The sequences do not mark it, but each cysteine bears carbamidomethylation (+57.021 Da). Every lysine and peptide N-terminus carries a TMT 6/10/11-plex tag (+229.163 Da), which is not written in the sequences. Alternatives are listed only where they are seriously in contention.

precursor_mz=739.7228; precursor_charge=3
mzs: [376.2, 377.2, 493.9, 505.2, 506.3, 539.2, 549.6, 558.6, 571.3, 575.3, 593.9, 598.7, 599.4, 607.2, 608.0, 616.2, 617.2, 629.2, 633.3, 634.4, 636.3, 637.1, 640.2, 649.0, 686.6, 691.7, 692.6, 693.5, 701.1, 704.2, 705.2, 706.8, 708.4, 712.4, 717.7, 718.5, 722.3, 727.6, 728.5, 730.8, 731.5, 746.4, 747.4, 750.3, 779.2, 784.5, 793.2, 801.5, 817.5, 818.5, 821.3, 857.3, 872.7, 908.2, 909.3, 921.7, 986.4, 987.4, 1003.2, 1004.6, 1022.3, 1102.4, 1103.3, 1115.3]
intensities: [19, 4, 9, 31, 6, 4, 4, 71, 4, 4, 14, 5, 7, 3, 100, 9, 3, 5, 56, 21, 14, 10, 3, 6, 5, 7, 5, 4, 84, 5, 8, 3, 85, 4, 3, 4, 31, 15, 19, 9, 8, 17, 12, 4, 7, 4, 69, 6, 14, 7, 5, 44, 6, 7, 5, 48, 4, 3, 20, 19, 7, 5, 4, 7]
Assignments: 376.2 is y1 +K | 505.2 is y2 +E | 633.3 is y3 +Q | 746.4 is y4 +I | 817.5 is y5 +A | 629.2 is b3 +VYH | 986.4 is b6 +NEN | 558.6 is b7++ +E | 608.0 is b8++ +V | 636.3 is b9++ +G | 701.1 is b10++ +E | 793.2 is b12++ +AI | 857.3 is b13++ +Q | 921.7 is b14++ +E | 493.9 is b6++ or y7-NH3++ | 616.2 is y9++ or y3-NH3 | 727.6 is b11-H2O++ or b11-NH3++ | 377.2 is y1 iso1 | 506.3 is y2 iso1 | 634.4 is y3 iso1 | 818.5 is y5 iso1
First choice: VYHNENEVGEAIQEK
Probability: 0.99
Chemical formula: C91[13C]8H155N23[15N]2O32
Mass error: -0.6 ppm
Share of listed intensity explained: 62%
Bond coverage: 10 of 14
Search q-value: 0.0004
From protein: Aldo-keto reductase family 1 member B7 (Akr1b7, P21300)
Residues: 48-62
Stretches of unproven order: V1-H3, N4-N6

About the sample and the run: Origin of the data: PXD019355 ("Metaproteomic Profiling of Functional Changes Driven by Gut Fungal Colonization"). The specimen is from Mus musculus. Recorded for this sample: material: jejunal tissue. Digestion of the proteins employed trypsin. Spectra were recorded on Orbitrap Fusion Lumos using CID fragmentation. Fragment tolerance: 0.5 m/z.